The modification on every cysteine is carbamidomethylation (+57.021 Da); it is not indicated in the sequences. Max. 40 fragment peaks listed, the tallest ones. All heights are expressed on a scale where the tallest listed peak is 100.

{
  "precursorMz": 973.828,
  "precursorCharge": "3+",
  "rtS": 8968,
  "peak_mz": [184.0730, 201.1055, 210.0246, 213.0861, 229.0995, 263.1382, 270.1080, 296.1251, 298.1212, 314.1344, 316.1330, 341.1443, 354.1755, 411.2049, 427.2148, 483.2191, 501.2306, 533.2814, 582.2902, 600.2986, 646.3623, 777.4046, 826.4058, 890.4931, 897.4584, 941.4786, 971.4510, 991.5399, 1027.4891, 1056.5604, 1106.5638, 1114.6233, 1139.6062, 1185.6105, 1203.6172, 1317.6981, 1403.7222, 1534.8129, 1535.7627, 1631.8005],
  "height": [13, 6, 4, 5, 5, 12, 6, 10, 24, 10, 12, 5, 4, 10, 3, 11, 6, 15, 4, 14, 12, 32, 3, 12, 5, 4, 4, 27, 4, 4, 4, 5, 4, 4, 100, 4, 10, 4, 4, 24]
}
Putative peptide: GTEAAAVTTIEIMPMSLPDTIMLNRPF
Assignment confidence: high, 90%
PTMs: none
Formula: C128H211N31O40S3
Theoretical neutral mass: 2918.4592 Da
Intensity explained: 85%
Bonds covered: 12 of 26
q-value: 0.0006
Precursor neutral mass: 2918.462 Da
Peptide ends: one end was not made by the enzyme
Order not fixed by the main ion series: G1-A6, T8-M13, P14-M15, S16-L17, N24-R25, P26-F27
Interpreted peaks:
201.1055: int. MP-CO
213.0861: int. PD
229.0995: int. MP
263.1382: y2
270.1080: b3-H2O
296.1251: int. PDT-H2O
298.1212: int. PMS-H2O
314.1344: int. PDT
316.1330: int. PMS
341.1443: b4-H2O
427.2148: int. LPDT
483.2191: b6-H2O
501.2306: b6
533.2814: y4
582.2902: b7-H2O
600.2986: b7
646.3623: y5
777.4046: y6
890.4931: y7
897.4584: b10-H2O
991.5399: y8
1106.5638: y9
1139.6062: b12-H2O
1185.6105: y10-H2O
1203.6172: y10
1403.7222: y12
1631.8005: y14

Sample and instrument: The specimen is from Salmo salar. Conditions of this sample: material: blood plasma. Proteolysis: trypsin. What were the spectra measured on? Q Exactive.